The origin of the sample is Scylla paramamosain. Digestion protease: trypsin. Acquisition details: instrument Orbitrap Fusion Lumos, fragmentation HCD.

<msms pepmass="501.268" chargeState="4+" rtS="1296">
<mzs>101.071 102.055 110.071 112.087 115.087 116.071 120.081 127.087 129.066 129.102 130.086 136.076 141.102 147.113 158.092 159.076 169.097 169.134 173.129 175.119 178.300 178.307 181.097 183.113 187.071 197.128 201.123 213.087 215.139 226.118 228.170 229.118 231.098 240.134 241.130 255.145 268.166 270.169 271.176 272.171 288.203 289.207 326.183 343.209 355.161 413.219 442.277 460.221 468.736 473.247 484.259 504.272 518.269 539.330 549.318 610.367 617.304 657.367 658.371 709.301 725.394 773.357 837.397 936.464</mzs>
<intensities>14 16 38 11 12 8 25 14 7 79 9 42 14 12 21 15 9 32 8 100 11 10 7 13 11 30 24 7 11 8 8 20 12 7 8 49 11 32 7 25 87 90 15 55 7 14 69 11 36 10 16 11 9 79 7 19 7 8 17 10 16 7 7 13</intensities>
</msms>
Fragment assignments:
101.071,imm(Q)
102.055,imm(E)
110.071,imm(H)
112.087,imm(R-NH3)
141.102,internal AP-CO
158.092,y1-NH3
159.076,internal SA
169.097,internal AP
169.134,internal PV-CO
175.119,y1
187.071,internal DA
197.128,internal PV
201.123,internal VE-CO
228.170,b2
229.118,internal VE
255.145,y2-NH3
268.166,internal APV
270.169,y5++
272.171,y2
326.183,y3-NH3
343.209,y3
442.277,y4
460.221,b9-NH3++
468.736,b9++
518.269,b10++
539.330,y5
610.367,y6
725.394,y7
936.464,b9
Suggested sequence: VKNNGHSAQVEIDAPVAPR
Confidence: 98%
Calculated monoisotopic mass: 2001.0392 Da; Cleavages seen: 10 of 18; Measured neutral mass: 2001.043 Da